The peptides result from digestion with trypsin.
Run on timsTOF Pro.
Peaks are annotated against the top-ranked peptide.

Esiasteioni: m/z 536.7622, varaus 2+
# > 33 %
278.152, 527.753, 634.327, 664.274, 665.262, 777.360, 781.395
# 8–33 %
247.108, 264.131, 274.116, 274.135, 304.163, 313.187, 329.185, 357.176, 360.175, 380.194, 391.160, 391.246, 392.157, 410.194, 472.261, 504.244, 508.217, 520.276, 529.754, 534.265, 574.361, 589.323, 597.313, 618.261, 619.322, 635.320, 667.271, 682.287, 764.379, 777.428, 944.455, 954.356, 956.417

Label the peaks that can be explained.
278.152  y2 +MK
520.276  y4 +EL
634.327  y5 +N
781.395  y6 +F
944.455  y7 +Y
682.287  b5
764.379  y6-17
274.116  b2-18
664.274  b5-18
665.262  b5-17
777.360  b6-18
264.131  a2
527.753  prec-18(2+)
357.176  int. NEL
391.160  int. FNE
504.244  int. FNEL

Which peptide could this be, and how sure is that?
QYFNELMK (confidence 99%)